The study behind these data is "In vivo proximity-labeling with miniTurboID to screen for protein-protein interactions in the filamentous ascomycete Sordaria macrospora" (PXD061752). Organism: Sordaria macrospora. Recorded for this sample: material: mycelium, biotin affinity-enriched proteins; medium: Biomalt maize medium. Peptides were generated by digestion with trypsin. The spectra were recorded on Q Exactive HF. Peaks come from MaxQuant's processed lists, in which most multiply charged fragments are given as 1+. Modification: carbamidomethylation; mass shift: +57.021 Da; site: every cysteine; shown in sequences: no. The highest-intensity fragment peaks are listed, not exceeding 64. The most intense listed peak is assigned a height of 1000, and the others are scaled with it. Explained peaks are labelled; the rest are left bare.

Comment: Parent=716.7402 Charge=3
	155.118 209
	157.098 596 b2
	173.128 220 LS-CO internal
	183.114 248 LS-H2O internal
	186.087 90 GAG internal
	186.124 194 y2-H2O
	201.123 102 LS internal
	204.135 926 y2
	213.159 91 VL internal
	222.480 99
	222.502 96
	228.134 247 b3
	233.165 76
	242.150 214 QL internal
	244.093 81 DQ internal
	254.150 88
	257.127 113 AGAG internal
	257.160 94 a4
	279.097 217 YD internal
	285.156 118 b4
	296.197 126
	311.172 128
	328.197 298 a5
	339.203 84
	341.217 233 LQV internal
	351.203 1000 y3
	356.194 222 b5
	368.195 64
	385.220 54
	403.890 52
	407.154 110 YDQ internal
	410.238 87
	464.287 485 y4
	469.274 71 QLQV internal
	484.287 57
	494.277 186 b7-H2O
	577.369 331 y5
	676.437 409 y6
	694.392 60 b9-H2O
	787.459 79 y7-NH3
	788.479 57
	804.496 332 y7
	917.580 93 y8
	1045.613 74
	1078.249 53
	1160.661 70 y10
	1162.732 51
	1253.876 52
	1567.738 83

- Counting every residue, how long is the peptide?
  21 residues.

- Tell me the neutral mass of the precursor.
  Using (m/z − 1.00728) × 3, the mass is 2147.199 Da.

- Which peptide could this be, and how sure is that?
  GVAGAGVLSIYDQLQVLLFGK (near certain, 99%)

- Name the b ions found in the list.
  b2, b3, b4 and b5.

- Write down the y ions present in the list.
  y2, y3, y4, y5, y6, y7, y8 and y10.

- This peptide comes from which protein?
  ADP/ATP translocase (SMACR_08176, A0A8S8ZKH8), residues 286 to 306.